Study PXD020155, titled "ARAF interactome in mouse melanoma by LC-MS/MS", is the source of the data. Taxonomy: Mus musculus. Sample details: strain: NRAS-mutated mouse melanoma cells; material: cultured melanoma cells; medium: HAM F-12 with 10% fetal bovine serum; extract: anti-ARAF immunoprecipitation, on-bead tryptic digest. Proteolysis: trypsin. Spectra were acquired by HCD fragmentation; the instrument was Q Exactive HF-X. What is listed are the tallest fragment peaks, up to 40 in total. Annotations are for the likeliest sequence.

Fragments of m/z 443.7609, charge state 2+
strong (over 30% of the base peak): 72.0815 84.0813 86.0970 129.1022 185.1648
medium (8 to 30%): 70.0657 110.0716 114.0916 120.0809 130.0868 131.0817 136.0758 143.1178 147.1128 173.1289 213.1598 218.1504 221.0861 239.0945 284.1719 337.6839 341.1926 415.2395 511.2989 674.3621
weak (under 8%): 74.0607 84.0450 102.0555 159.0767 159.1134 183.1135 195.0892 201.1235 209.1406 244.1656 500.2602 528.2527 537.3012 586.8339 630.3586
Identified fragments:
imm(V) 72.0815
imm(K-NH3) 84.0813
imm(L/I) 86.0970
imm(H) 110.0716
y1-H2O 129.1022
y1-NH3 130.0868
imm(Y) 136.0758
y1 147.1128
a2 185.1648
internal GH 195.0892
b2 213.1598
y2 284.1719
y6^2 337.6839
y3 341.1926
y5 511.2989
y6 674.3621
Sequences that fit:
1. LVYGLGHK: 0.98
Modifications: none
Formula: C42H67N11O10
Precursor error: +0.0 ppm
Intensity explained: 70%
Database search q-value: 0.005
Protein: HECT domain E3 ubiquitin protein ligase 4 (Hectd4, E9Q2E4)
Protein positions: 3042-3049
Taxon: Mus musculus
Order taken from the database: L1-V2, G4-L5